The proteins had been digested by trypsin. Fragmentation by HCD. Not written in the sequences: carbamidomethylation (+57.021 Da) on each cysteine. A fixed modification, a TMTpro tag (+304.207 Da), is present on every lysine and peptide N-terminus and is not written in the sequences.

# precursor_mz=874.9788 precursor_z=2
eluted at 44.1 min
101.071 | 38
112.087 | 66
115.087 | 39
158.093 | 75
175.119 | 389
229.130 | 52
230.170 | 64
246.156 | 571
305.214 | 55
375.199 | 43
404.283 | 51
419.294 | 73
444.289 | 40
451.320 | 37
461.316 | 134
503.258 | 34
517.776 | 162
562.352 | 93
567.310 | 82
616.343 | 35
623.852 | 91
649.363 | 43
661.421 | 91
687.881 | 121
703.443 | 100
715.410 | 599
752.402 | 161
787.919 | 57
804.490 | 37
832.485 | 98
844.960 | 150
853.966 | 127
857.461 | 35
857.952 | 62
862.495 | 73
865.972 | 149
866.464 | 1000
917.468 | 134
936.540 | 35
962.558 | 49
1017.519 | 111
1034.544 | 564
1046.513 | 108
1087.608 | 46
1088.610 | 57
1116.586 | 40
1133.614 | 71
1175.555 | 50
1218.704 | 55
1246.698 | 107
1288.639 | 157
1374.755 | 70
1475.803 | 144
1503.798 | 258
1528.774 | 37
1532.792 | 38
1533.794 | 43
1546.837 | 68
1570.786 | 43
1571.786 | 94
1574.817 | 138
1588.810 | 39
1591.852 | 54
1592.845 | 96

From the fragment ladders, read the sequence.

For precursor m/z 874.9788 and charge 2+: neutral mass 1747.943 Da.

y ions in order from the C-terminus, measured from water plus a proton (19.018):
y1 175.119: +156.101 = R
y2 246.156: +71.037 = A
y3 375.199: +129.043 = E
y4 503.258: +128.059 = Q
y5 616.343: +113.085 = L/I
y6 715.410: +99.067 = V
y8 917.468: +202.058 = possibly A + M, or D + S (order not shown)
y9 1046.513: +129.045 = E
y10 1175.555: +129.042 = E
y11 1288.639: +113.084 = L/I
Last y -> MH+ (whole peptide): 460.31 = R with the terminal +304.21

From the N-terminus, the b series, with one proton (1.007) as its origin:
b1 461.316: +460.309 = R with the terminal +304.21
b3 703.443: +242.127 = possibly E + L/I (order not shown)
b4 832.485: +129.042 = E
b6 1034.544: +202.059 = possibly A + M, or D + S (order not shown)
b7 1133.614: +99.070 = V
b8 1246.698: +113.084 = L/I
b9 1374.755: +128.057 = Q
b10 1503.798: +129.043 = E
MH+ minus water minus the last b ion: 227.14 = possibly A + R, or L/I + N, or Q + V (order not shown)

Together the steps give RLEE[202.059]VLQEAR, with each open stretch written as its mass. I and L are not distinguished.

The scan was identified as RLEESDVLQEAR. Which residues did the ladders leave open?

SD accounts for the 202.059 gap (calc. 202.059).
The whole peptide comes to 1747.939 Da, against 1747.943 measured.

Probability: 99%
Matched peaks: 866.464 is prec-NH3^2; 715.410 is y6; 246.156 is y2; 1034.544 is b6; 175.119 is y1; 1503.798 is b10; 517.776 is b6^2; 752.402 is b10^2; 1288.639 is y11; 865.972 is prec-H2O^2; 1475.803 is a10; 461.316 is b1; 917.468 is y8; 687.881 is b9^2; 1017.519 is b6-NH3; 1046.513 is y9; 1246.698 is b8; 703.443 is b3; 832.485 is b4; 623.852 is b8^2; 567.310 is b7^2; 158.093 is y1-NH3; 1133.614 is b7; 1374.755 is b9; 112.087 is R-NH3 immonium; 787.919 is b11^2; 305.214 is whole tag; 1218.704 is a8; 229.130 is y2-NH3; 1175.555 is y10; 375.199 is y3; 1116.586 is b7-NH3; 101.071 is Q immonium; 804.490 is a4; 616.343 is y5; 503.258 is y4